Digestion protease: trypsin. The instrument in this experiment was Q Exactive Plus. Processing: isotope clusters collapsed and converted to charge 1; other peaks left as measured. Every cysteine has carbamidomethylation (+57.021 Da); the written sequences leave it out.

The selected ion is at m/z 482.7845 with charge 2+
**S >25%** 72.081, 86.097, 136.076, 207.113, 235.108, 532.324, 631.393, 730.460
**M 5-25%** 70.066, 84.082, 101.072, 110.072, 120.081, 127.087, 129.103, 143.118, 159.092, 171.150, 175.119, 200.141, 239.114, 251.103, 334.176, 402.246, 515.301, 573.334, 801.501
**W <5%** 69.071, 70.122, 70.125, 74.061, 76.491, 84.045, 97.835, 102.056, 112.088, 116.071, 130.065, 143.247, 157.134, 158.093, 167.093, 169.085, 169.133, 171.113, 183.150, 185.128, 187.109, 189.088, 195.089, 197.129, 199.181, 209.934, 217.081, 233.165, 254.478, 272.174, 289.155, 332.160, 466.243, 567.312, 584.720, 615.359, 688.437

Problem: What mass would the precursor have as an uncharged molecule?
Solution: 963.554 Da, calculated as (m/z − 1.00728) × 2.

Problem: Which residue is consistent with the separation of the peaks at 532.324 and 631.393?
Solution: The gap comes to 99.069. The residue that fits is valine (V), residue mass 99.068.

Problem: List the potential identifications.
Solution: YAVVPFLR - very high, 99%

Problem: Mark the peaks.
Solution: [(532.32, "y4"), (136.08, "imm(Y)"), (86.10, "imm(L/I)"), (235.11, "b2"), (730.46, "y6"), (207.11, "a2"), (72.08, "imm(V)"), (631.39, "y5"), (334.18, "b3"), (801.50, "y7"), (175.12, "y1"), (120.08, "imm(F)"), (70.07, "imm(P)"), (143.12, "int(AV-CO)"), (515.30, "y4-NH3"), (197.13, "int(VP)"), (158.09, "y1-NH3"), (169.13, "int(VP-CO)"), (112.09, "imm(R-NH3)"), (171.11, "int(AV)")]

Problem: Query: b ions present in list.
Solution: b2 and b3.